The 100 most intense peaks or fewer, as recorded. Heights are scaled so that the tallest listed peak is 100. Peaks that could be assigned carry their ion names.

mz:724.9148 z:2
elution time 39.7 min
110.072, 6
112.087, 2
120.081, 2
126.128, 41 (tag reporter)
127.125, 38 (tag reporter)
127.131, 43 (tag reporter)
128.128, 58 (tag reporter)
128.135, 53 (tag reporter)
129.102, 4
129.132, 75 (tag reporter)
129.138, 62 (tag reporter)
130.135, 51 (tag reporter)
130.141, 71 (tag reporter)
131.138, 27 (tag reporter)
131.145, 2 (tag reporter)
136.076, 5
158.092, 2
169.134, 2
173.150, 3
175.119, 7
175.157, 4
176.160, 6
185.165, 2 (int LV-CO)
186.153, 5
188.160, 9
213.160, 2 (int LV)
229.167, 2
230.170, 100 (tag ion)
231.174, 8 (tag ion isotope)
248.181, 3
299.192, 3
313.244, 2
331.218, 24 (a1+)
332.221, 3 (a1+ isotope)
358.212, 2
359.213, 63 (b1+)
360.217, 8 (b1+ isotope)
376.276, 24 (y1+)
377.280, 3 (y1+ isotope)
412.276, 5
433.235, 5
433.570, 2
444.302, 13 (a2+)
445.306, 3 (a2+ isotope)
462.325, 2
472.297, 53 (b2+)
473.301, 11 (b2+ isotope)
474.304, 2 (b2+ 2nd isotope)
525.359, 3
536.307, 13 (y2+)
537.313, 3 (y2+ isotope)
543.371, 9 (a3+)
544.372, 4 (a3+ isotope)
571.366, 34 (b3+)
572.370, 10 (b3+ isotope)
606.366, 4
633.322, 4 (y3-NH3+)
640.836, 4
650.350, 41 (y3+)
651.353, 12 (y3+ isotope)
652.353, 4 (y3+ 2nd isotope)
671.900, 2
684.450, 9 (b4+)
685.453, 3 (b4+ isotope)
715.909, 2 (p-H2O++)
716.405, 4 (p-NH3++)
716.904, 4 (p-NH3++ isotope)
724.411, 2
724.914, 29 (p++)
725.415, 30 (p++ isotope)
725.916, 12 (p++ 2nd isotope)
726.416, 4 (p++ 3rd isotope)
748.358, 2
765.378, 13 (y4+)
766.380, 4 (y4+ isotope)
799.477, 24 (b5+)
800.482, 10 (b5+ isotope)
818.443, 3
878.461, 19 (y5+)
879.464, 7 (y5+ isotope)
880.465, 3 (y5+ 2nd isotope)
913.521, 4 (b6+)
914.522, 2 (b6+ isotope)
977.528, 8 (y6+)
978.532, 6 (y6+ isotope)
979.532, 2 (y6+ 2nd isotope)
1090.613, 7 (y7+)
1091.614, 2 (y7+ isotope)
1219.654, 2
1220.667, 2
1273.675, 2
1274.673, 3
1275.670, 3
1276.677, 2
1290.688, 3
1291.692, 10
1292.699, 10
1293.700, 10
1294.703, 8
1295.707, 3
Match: [TMT6plex]-ELVLDNC[Carbamidomethyl]K[TMT6plex] (prob. 99%)
Modified residues: a TMT 6/10/11-plex tag on the N-terminus, carbamidomethylation on C7 and a TMT 6/10/11-plex tag on K8
Theoretical neutral mass: 1447.8110 Da
Cleavages seen: 7 of 7
Observed mass: 1447.815 Da
Order not fixed by the main ion series: none

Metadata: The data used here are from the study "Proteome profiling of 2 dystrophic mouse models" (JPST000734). Derived from Mus musculus. Protease: trypsin. Fragmentation: HCD; instrument: Q Exactive.